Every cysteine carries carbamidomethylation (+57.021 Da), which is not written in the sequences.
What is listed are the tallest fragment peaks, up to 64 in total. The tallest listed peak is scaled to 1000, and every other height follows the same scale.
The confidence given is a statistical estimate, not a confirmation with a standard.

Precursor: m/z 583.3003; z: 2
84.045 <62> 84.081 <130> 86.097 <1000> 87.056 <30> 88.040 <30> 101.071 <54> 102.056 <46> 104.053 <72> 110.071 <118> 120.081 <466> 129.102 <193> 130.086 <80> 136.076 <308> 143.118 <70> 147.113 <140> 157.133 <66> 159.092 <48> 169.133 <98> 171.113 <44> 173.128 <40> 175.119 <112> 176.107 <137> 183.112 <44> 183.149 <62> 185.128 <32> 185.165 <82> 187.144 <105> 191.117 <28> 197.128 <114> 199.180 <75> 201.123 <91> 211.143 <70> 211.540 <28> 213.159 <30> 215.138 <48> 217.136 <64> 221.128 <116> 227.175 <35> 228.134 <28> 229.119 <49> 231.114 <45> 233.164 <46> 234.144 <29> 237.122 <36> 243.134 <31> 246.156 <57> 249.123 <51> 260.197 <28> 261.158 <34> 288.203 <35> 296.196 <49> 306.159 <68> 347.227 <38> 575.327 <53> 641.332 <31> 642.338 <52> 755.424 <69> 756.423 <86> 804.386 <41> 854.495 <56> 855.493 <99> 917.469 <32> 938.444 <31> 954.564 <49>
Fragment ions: 147.11 y1, 234.14 y2, 347.23 y3, 575.33 y5, 804.39 y7, 917.47 y8, 249.12 b2, 129.10 y1-H2O, 130.09 y1-NH3, 231.11 b2-H2O, 221.13 a2, 84.08 imm. K-NH3, 86.10 imm. L/I, 87.06 imm. N, 88.04 imm. D, 104.05 imm. M, 120.08 imm. F
Best hit: FTIDNPMLSK
Chance of being right: 99%
PTMs: none
Monoisotopic mass: 1164.5849 Da
Share of listed intensity explained: 46%
Bond coverage: 6 of 9
Observed mass: 1164.586 Da
Order taken from the database: F1-T2, D4-N5, P6-M7

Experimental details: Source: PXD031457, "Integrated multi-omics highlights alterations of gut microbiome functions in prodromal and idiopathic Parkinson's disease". Multi-omics study (metagenomics, metatranscriptomics, metabolomics and metaproteomics) of fecal microbiomes from people with Parkinson's disease, people with idiopathic REM sleep behaviour disorder (a prodrome of Parkinson's disease) and healthy controls. These runs are label-free metaproteomics of stool samples, aimed at functional differences of the gut microbiome between the groups. Conditions of this sample: organism: human gut metagenome; material: feces. For digestion, trypsin was used. Tandem mass spectra were obtained on Q Exactive HF.